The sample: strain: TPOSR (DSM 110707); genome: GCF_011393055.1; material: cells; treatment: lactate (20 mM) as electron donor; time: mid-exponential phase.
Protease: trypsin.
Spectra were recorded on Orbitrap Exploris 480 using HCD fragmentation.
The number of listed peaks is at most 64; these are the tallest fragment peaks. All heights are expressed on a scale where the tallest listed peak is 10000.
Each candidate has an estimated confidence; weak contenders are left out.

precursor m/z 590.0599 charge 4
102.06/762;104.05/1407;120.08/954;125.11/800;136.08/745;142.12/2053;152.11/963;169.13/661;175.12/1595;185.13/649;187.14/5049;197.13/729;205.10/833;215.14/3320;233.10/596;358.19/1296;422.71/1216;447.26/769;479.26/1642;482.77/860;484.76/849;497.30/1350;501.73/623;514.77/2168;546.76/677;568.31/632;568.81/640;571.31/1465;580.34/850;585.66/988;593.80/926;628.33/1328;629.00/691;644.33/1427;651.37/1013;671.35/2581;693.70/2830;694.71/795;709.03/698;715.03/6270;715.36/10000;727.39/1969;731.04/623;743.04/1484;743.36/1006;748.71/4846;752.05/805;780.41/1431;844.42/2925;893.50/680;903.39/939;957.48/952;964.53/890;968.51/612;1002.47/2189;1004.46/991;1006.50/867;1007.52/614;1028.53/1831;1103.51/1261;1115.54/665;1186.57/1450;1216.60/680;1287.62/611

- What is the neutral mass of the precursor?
  M = (m/z − 1.00728) × 4 = 2356.210 Da.

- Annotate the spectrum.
  175.12 -> y(1) +R | 152.11 -> y(2)²⁺ +K | 497.30 -> y(4) +GH | 628.33 -> y(5) +M | 715.36 -> y(6) +S | 358.19 -> y(6)²⁺ | 844.42 -> y(7) +E | 422.71 -> y(7)²⁺ | 957.48 -> y(8) +L | 479.26 -> y(8)²⁺ | 1028.53 -> y(9) +A | 514.77 -> y(9)²⁺ | 571.31 -> y(10)²⁺ +I | 1006.50 -> y(17)²⁺ | 671.35 -> y(17)³⁺ | 715.03 -> y(18)³⁺ +M | 748.71 -> y(19)³⁺ +T | 215.14 -> b(2) +LT | 1216.60 -> b(10) | 197.13 -> b(2)-H2O | 187.14 -> a(2) | 185.13 -> internal IA | 205.10 -> internal TM-CO | 233.10 -> internal TM | 102.06 -> Imm-E | 104.05 -> Imm-M

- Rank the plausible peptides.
  LTMEEIRDEVIALESMGHKR (near certain, 99%)

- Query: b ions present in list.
  b2 and b10.

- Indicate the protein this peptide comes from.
  Iron-only hydrogenase maturation protein HydG (SAMN02745219_01259, A0A1M6ENG3, Desulfofundulus thermosubterraneus), residues 111 to 130.

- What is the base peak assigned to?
  That peak, m/z 715.36, is y(6): the last 6 residues (SMGHKR), charge 1+.

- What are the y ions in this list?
  y1, y2, y4, y5, y6, y7, y8, y9, y10, y17, y18 and y19.